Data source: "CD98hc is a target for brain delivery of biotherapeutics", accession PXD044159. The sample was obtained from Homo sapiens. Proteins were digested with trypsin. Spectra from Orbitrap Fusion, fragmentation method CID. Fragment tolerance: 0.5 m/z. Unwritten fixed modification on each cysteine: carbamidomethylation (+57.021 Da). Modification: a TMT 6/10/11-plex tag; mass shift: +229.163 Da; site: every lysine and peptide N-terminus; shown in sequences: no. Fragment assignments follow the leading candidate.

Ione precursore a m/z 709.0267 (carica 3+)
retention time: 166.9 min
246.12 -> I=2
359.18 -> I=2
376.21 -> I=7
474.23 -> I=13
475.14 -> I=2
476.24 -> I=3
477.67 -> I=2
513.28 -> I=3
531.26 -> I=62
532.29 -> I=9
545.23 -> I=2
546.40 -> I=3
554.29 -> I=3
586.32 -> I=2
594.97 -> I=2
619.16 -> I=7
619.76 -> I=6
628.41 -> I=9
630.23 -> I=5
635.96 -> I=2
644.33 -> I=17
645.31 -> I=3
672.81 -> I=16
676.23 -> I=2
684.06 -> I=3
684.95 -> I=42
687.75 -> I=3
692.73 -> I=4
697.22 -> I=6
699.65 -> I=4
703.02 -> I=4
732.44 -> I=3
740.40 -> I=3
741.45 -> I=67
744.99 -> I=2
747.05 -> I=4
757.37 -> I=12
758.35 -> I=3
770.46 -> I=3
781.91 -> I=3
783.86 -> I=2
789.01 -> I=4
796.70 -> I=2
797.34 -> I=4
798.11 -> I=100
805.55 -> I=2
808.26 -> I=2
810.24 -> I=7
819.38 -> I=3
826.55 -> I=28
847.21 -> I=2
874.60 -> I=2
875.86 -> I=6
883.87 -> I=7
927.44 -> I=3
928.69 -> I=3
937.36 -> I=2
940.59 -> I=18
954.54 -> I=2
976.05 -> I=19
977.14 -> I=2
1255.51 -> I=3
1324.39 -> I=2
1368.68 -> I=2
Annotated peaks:
246.12 y2
359.18 y3
474.23 y4
475.14 y4 isotope
476.24 b2
513.28 y5-H2O
531.26 y5
532.29 y5 isotope
628.41 b9^2
644.33 y6
645.31 y6 isotope
684.95 b10^2
732.44 b11-H2O^2
740.40 y7-NH3
741.45 b11^2
757.37 y7
758.35 y7 isotope
798.11 b12^2
808.26 b5
826.55 b13^2
883.87 b14^2
927.44 y9
937.36 b6
940.59 b15^2
976.05 b16^2
1255.51 b9
1368.68 b10
Proposed peptides:
1) VFCGDECTGLLLGDLAR	secure, 99%
PTMs: only the fixed ones | Molecular formula: C88[13C]4H150N23[15N]O29S2 | Explained intensity: 76% | Backbone bonds with an ion: 12 of 16 | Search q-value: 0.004 | Source protein: Laminin subunit alpha-2 (LAMA2, P24043) | Organism: Homo sapiens | Specificity: one end was not made by the enzyme | Residues the ladder does not order: V1-F2, C3-D5, C7-T8